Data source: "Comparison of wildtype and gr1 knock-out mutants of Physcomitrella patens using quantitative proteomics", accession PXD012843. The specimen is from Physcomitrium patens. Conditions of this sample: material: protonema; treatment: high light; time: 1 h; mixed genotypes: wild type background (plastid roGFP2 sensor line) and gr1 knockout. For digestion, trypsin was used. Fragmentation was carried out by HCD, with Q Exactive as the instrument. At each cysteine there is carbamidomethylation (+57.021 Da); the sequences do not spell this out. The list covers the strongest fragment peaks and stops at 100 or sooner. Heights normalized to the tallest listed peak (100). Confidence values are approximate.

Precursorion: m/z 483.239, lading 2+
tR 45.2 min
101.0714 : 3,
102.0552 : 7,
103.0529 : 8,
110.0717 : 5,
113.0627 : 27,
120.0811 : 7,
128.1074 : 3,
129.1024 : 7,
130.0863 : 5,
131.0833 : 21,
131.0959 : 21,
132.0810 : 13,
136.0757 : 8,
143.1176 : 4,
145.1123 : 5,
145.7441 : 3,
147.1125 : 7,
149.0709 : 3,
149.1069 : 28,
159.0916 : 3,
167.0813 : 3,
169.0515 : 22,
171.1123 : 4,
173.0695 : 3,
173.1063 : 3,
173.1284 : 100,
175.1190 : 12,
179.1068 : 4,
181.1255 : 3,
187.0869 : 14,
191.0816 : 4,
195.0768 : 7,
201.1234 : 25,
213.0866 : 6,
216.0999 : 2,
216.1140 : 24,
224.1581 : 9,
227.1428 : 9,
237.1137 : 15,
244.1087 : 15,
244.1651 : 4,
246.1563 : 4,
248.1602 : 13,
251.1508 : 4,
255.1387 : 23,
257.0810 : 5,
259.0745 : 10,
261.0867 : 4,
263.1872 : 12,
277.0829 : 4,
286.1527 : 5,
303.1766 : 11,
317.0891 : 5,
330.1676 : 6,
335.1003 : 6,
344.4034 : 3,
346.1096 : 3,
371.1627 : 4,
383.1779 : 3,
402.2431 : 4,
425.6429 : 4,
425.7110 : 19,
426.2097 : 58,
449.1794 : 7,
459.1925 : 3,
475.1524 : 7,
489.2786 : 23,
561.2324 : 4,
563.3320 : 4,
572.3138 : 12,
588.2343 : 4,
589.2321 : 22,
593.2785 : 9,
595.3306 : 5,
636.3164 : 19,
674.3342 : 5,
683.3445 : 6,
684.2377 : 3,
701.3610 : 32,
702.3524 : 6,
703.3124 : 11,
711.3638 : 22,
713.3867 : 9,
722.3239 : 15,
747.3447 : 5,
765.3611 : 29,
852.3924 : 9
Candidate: SLEM[Oxidation]SVQR
Confidence: confident, 99%
Other possibilities: -
Intensity explained: 31%
Bond coverage: 6 of 7
Protein: Uncharacterized protein (LOC112280612, A9T2Y3)
Residues: 62-69
Species: Physcomitrium patens
Peak labels: {"imm. Q": 101.0714, "imm. E": 102.0552, "a2": 173.1284, "y1": 175.1190, "b2": 201.1234, "y2-NH3": 286.1527, "y2": 303.1766, "b3": 330.1676, "y6^2+": 383.1779, "y3": 402.2431, "b4-H2O": 459.1925, "y4": 489.2786, "y5-CH4SO": 572.3138, "y5": 636.3164, "y6-CH4SO": 701.3610, "y6-H2O": 747.3447, "y6": 765.3611}